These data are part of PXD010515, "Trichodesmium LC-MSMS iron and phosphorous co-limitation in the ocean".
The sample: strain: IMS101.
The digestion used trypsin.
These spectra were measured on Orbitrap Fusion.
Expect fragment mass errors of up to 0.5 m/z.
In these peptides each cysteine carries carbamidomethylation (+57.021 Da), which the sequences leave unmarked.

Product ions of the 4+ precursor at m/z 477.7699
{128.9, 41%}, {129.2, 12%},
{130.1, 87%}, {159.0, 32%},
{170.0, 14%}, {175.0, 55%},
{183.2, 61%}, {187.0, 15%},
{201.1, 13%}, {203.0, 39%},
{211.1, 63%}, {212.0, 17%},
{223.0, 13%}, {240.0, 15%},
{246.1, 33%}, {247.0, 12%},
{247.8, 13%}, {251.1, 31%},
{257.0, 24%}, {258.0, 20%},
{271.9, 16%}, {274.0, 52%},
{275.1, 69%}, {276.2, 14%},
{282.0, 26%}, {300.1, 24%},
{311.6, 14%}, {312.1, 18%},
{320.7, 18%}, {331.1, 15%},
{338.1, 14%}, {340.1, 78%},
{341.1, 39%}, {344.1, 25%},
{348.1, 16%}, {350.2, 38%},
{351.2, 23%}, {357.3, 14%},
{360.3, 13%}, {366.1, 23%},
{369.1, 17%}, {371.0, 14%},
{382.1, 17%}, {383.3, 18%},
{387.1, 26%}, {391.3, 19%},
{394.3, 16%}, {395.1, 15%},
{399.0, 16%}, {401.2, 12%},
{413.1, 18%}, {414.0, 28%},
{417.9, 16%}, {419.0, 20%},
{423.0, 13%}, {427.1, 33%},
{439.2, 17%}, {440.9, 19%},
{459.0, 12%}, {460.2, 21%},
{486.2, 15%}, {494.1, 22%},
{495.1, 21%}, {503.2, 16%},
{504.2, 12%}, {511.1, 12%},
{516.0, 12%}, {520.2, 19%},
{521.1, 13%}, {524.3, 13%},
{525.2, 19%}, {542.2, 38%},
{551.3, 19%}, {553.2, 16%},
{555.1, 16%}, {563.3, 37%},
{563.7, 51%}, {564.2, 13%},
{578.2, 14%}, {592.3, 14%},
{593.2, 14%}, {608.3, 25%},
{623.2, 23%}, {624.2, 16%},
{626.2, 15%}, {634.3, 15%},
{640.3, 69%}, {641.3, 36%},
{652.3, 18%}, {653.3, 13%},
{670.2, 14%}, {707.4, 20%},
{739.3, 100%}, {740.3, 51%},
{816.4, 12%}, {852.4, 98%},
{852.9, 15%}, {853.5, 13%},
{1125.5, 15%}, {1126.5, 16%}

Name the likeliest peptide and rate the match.
TTPLEAGLSWLVHLDKK
Probability correct: 99%
Other possibilities: nothing close

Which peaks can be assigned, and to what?
- imm. W, 159.0
- a2, 175.0
- b2, 203.0
- y2, 275.1
- b3, 300.1
- b4, 413.1
- y4-NH3, 486.2
- y4, 503.2
- b5, 542.2
- y9++, 563.7
- y5, 640.3
- y5 13C, 641.3
- b7-H2O, 652.3
- b7, 670.2
- y6, 739.3
- y6 13C, 740.3
- y7, 852.4
- y9, 1125.5

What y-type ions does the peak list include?
y2, y4, y5, y6, y7 and y9.

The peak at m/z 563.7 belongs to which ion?
Ion: y9++. m/z: 563.7. Corresponds to the last 9 residues (SWLVHLDKK), charge 2+.

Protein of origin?
Aminomethyltransferase (gcvT, Q113P0), residues 260 to 276.

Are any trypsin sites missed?
Count: 1. Location: after K16.